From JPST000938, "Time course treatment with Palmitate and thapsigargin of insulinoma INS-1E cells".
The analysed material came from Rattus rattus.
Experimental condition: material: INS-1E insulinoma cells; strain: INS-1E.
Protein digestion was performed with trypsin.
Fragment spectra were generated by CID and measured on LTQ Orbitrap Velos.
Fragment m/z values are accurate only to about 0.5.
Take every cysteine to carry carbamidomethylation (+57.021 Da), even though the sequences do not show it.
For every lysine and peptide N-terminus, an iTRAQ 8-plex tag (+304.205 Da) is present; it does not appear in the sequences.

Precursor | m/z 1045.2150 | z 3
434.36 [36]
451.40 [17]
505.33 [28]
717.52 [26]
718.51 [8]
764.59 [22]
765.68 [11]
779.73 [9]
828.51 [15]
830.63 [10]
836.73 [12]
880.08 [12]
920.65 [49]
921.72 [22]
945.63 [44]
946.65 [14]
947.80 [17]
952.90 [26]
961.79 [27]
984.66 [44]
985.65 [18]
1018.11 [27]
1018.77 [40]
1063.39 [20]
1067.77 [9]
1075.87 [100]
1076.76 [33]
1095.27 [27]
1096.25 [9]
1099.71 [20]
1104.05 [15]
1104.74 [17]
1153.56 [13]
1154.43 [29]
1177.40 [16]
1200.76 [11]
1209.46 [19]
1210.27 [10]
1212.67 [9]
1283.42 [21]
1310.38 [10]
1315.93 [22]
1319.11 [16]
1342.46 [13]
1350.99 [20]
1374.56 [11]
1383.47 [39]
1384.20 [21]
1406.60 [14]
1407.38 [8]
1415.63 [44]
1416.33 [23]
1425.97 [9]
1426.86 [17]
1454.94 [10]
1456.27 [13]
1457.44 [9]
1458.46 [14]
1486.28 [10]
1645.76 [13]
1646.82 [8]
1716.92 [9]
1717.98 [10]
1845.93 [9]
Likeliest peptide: EAPDIDRVPFLNSYIDGVTM[Oxidation]EK - 99%
Modified residues: oxidation on M20; Mass error: -1.0 ppm; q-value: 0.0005; Order not fixed by the main ion series: P3-D4, R7-V8, P9-L11, N12-S13, T19-E21
Identified fragments:
- y1 +K, 451.40
- y4 +TM[Oxidation]E, 828.51
- y6 +GV, 984.66
- y7 +D, 1099.71
- y8 +I, 1212.67
- y18(2+), 1209.46
- y21(2+) +APD, 1350.99
- b1 +E, 434.36
- b2 +A, 505.33
- b4 +PD, 717.52
- b5 +I, 830.63
- b6 +D, 945.63
- b8 +RV, 1200.76
- b11(2+) +PFL, 779.73
- b13(2+) +NS, 880.08
- b14(2+) +Y, 961.79
- b15(2+) +I, 1018.11
- b16(2+) +D, 1075.87
- b17(2+) +G, 1104.05
- b21(2+), 1342.46
- b10-18, 1426.86
- b12(2+) or y12-18(2+), 836.73
- y16(2+) or b17-18(2+), 1095.27
- b4 M+1, 718.51
- b6 M+1, 946.65
- y6 M+1, 985.65